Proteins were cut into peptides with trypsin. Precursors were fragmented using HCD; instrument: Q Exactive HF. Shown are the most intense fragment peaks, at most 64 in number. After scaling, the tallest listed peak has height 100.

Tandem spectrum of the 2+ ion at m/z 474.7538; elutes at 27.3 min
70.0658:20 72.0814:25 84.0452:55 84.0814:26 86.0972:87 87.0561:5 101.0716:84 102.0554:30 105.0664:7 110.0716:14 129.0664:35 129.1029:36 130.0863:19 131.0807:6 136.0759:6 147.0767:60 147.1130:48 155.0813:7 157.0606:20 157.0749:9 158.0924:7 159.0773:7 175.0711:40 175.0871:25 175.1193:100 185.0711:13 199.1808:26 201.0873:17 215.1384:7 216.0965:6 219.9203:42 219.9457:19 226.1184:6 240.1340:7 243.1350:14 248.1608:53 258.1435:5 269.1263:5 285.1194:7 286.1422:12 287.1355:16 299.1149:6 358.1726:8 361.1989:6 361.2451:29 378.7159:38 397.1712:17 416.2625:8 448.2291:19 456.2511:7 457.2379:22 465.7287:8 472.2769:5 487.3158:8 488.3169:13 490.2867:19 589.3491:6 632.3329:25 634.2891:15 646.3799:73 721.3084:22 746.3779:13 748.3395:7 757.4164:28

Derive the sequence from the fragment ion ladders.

The precursor appears at m/z 474.7538 with charge 2+; its neutral mass is 947.493 Da.

y ladder (C-terminus first), start = water + proton (19.018):
y1 147.1130: +128.0952 = K
y2 248.1608: +101.0478 = T
y3 361.2451: +113.0843 = L/I
y4 490.2867: +129.0416 = E
y5 589.3491: +99.0624 = V
y6 646.3799: +57.0308 = G
Gap between the last y ion and the whole peptide (MH+): 302.12 = residues not identified by this step

Partial sequence: (302.12 Da)GVELTK. Any L could be I.

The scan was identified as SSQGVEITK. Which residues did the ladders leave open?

SSQ accounts for the 302.12 gap (calc. 302.123).
The whole peptide comes to 947.492 Da, against 947.493 measured.

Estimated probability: 99%
Assignments: 72.08 (immonium V), 84.05 (immonium E-H2O), 84.08 (immonium K-NH3), 86.10 (immonium L/I), 101.07 (immonium Q), 102.06 (immonium E), 129.10 (y1-H2O), 130.09 (y1-NH3), 147.08 (a2), 147.11 (y1), 157.06 (b2-H2O), 175.07 (b2), 248.16 (y2), 285.12 (b3-H2O), 286.14 (int GVE), 361.25 (y3), 378.72 (y7-H2O²⁺), 472.28 (y4-H2O), 490.29 (y4), 589.35 (y5), 646.38 (y6), 757.42 (y7-NH3)